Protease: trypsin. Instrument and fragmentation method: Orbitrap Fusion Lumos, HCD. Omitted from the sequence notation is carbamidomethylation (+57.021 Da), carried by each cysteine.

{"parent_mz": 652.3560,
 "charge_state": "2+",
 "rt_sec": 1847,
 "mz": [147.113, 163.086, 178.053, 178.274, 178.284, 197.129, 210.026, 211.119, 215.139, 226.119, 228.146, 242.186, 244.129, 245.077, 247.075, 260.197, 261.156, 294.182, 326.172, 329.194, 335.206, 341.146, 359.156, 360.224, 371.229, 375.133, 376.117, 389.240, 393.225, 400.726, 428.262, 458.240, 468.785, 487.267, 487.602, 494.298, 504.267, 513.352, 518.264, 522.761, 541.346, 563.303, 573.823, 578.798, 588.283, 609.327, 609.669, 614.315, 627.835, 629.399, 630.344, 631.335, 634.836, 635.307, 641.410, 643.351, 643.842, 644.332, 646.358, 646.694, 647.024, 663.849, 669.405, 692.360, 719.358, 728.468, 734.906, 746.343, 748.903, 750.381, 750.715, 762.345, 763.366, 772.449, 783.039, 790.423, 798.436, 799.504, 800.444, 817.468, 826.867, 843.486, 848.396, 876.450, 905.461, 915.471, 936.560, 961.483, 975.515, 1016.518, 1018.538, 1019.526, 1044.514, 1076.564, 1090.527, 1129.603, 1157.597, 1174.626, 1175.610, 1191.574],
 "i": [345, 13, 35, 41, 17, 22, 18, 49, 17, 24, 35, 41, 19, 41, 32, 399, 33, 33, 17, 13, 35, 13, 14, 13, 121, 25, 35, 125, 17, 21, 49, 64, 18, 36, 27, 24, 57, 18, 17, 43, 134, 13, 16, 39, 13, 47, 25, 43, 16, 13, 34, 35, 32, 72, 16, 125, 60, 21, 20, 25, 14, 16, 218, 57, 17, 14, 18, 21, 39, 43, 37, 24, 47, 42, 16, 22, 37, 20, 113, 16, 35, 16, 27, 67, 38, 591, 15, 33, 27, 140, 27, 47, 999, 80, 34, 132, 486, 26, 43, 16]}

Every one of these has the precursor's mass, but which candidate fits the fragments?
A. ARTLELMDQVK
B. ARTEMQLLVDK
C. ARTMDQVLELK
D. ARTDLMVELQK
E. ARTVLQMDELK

ARTVLQMDELK, labeled E. Matching the b and y ions to the spectrum gives 6 for A, 7 for B, 12 for C, 6 for D and 22 for E.

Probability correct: 99%
Annotated peaks: 147.113 is y1 | 211.119 is b2-NH3 | 228.146 is b2 | 242.186 is y2-H2O | 245.077 is int DE | 247.075 is int MD | 260.197 is y2 | 329.194 is b3 | 335.206 is b6++ | 371.229 is y3-H2O | 375.133 is int QMD | 376.117 is int MDE | 389.240 is y3 | 400.726 is b7++ | 428.262 is b4 | 458.240 is b8++ | 504.267 is y4 | 513.352 is a5 | 522.761 is b9++ | 541.346 is b5 | 635.307 is y5 | 641.410 is a6 | 643.351 is precursor-H2O++ | 643.842 is precursor-NH3++ | 669.405 is b6 | 746.343 is y6-NH3 | 763.366 is y6 | 772.449 is a7 | 800.444 is b7 | 876.450 is y7 | 915.471 is b8 | 975.515 is y8 | 1016.518 is a9 | 1044.514 is b9 | 1076.564 is y9 | 1129.603 is a10 | 1157.597 is b10